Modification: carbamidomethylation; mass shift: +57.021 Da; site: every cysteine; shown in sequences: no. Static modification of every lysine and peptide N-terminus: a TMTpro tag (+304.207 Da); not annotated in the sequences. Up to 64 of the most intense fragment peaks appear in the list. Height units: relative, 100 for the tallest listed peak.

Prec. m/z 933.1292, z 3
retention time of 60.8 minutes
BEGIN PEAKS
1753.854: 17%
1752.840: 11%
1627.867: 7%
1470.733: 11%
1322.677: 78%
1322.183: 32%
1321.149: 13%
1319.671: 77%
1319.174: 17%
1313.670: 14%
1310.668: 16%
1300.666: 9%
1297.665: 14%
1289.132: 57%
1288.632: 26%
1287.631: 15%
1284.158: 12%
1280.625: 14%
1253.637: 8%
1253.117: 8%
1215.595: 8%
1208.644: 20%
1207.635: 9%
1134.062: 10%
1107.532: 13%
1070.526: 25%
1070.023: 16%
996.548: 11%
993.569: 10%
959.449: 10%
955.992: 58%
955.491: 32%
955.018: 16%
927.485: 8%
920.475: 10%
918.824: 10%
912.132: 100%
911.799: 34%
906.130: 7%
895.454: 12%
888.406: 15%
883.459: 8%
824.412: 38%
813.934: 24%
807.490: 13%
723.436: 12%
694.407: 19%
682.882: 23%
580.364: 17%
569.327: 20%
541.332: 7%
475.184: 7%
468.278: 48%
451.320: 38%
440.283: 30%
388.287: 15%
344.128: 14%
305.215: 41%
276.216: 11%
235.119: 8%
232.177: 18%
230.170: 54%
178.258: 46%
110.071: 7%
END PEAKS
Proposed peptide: YTM(+15.99)GDAPDFDRSQWLNEK (99%)
Precursor mass error: -0.6 ppm | Matched intensity: 43% | Bond coverage: 11 of 17 | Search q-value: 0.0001 | Precursor neutral mass: 2796.366 Da | Order not fixed by the main ion series: M3-D5, P7-D8, F9-D10, R11-Q13
Marked peaks: tag ion = 305.22, a1 = 440.28, y1 = 451.32, b1 = 468.28, int PDFD = 475.18, a2 = 541.33, b2 = 569.33, y2 = 580.36, y8(2+) = 682.88, y3 = 694.41, y4 = 807.49, y10(2+) = 813.93, b5-CH4SO = 824.41, b5 = 888.41, b6-CH4SO = 895.45, p-CH4SO(3+) = 911.80, p-CH4SO(3+) 13C = 912.13, y13(2+) = 955.49, y13(2+) 13C = 955.99, b6 = 959.45, y5 = 993.57, b8-CH4SO = 1107.53

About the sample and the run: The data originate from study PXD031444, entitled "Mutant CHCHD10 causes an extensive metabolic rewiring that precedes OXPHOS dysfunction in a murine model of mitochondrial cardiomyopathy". organism=Mus musculus. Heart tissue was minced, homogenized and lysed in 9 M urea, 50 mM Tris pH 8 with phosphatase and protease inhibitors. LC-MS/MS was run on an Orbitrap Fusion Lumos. Sample details: material: heart. Cleaved with trypsin. MS/MS on Orbitrap Fusion Lumos, fragmentation by HCD.